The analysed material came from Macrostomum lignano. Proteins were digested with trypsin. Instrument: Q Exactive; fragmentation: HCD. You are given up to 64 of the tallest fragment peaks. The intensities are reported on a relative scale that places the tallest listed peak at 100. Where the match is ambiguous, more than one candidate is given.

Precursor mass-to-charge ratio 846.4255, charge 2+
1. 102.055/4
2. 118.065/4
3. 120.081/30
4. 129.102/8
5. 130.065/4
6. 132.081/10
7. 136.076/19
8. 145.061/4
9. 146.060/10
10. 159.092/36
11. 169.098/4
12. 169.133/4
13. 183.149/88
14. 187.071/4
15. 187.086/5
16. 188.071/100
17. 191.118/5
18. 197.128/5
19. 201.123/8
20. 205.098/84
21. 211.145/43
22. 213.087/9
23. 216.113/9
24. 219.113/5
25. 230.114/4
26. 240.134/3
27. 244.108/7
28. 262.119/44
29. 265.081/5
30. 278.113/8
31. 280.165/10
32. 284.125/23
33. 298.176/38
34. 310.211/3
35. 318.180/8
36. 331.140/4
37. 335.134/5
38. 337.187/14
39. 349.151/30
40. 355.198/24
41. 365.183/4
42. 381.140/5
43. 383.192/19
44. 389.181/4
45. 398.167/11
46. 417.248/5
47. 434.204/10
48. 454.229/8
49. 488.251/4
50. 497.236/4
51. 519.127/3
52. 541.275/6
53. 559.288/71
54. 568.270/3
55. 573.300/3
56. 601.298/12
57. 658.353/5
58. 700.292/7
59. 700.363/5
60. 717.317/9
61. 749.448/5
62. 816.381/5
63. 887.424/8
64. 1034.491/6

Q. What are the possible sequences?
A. VGYNPDAVAFVPISGW (confidence 0.99)

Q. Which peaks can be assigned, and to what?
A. 183.149 int(PI-28), 205.098 y1, 559.288 y5, 262.119 y2, 211.145 int(PI), 298.176 int(PIS), 159.092 imm. W, 349.151 y3, 120.081 imm. F, 355.198 int(PISG), 284.125 int(PDA), 383.192 int(PDAV), 136.076 imm. Y, 601.298 int(PDAVAF), 398.167 int(NPDA), 434.204 b4, 280.165 int(PIS-18), 213.087 int(PD), 717.317 b7, 887.424 b9, 318.180 int(VAF), 129.102 a2, 278.113 int(YN), 201.123 int(IS), 454.229 int(PDAVA), 700.292 b7-17, 244.108 y2-18, 1034.491 b10, 541.275 y5-18, 187.086 y1-18, 816.381 b8, 658.353 y6, 191.118 int(AF-28), 417.248 int(VAFV), 219.113 int(AF), 335.134 int(GYN), 197.128 int(VP), 169.133 int(VP-28), 331.140 y3-18, 187.071 int(DA), 145.061 int(SG), 310.211 int(VPI)